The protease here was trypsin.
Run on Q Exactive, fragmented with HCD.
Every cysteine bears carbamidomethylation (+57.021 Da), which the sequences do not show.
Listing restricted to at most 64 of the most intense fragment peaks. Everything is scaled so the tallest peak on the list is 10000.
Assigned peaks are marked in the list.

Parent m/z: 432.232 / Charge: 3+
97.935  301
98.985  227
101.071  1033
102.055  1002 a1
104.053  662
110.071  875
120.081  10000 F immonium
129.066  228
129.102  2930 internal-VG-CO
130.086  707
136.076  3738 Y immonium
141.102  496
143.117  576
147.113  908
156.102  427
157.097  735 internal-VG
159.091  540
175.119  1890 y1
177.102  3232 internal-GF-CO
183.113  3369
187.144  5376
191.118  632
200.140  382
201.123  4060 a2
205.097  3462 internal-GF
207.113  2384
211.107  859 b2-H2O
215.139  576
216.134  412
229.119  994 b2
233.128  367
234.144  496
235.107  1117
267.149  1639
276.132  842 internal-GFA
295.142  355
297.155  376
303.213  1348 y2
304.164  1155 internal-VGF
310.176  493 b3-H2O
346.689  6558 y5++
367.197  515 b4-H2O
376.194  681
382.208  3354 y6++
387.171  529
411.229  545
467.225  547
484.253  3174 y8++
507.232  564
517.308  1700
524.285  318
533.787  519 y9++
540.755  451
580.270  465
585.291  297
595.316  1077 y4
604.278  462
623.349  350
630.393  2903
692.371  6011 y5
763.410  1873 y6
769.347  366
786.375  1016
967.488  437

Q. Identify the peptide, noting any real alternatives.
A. EVVGFAPYEKR, probability 99%

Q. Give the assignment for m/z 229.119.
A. Identity of m/z 229.119: b2 - the first 2 residues (EV), charge 1+.

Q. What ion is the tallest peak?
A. At m/z 120.081 the ion is F immonium, which denotes the immonium ion of phenylalanine.